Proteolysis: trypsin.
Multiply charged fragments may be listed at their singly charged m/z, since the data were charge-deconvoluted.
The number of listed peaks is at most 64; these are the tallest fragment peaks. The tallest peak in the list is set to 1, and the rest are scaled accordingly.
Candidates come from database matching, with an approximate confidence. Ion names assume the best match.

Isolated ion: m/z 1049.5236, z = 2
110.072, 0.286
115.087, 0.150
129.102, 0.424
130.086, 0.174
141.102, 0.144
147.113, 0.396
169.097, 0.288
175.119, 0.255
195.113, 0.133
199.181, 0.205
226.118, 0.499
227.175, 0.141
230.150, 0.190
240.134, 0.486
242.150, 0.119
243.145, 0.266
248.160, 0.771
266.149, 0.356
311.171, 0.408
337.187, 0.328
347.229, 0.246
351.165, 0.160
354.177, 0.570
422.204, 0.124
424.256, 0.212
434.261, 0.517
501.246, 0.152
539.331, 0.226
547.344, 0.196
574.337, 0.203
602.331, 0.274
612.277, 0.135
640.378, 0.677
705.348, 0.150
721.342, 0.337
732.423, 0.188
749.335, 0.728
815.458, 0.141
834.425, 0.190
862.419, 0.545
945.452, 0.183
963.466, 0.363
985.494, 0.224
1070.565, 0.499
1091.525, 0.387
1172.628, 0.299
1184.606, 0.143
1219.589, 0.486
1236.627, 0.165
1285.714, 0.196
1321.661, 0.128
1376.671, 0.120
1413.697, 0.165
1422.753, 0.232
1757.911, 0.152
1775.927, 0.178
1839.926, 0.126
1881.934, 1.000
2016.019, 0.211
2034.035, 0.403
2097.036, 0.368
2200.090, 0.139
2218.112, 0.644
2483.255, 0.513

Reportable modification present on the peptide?
Yes. Mods: cyclisation to pyroglutamate on the N-terminus and oxidation on M11.

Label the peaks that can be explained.
147.113 y1+ +K; 248.160 y2+ +T; 347.229 y3+ +V; 434.261 y4+ +S; 547.344 y5+ +L; 732.423 y7+ +GQ; 1236.627 y11+; 1839.926 y16+; 612.277 b5+; 749.335 b6+ +H; 862.419 b7+ +L; 963.466 b8+ +T; 1091.525 b9+ +Q; 1219.589 b10+ +Q; 129.102 y1-H2O+; 130.086 y1-NH3+; 230.150 y2-H2O+; 815.458 y8-CH4SO+; 1172.628 y11-CH4SO+; 1285.714 y12-CH4SO+; 1422.753 y13-CH4SO+; 1775.927 y16-CH4SO+; 985.494 y17-NH3++; 945.452 b8-H2O+; 721.342 a6+; 834.425 a7+; 354.177 internal PQQ; 501.246 internal FPQQ; 110.072 imm H

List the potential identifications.
[Gln->pyro-Glu]-QFPQQHLTQQM[Oxidation]GQLSVTK, 99%